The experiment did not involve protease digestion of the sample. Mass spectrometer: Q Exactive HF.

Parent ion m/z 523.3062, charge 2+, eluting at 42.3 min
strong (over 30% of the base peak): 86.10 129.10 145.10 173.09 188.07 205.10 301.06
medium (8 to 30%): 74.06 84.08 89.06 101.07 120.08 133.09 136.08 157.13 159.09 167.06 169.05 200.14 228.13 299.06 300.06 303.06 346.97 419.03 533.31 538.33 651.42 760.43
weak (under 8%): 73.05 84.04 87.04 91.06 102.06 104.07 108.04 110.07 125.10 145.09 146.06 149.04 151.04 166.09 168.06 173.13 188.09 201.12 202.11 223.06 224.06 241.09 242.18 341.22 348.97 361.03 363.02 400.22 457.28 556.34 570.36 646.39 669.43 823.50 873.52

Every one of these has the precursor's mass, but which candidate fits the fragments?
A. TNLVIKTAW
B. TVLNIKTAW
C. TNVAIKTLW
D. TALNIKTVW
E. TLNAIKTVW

D
Matching the b and y ions to the spectrum gives 2 for A, 3 for B, 1 for C, 7 for D and 4 for E.

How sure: confident
Interpreted peaks: y1+ +W = 205.10 | y4+ +KTV = 533.31 | y5+ +I = 646.39 | y6+ +N = 760.43 | y7+ +L = 873.52 | b2+ +TA = 173.09 | b4+ +LN = 400.22 | b8-H2O+ = 823.50 | a1+ = 74.06 | a2+ = 145.10 | int. LNI = 341.22 | int. NIKT = 457.28 | immonium K-NH3 = 84.08 | immonium L/I = 86.10 | immonium W = 159.09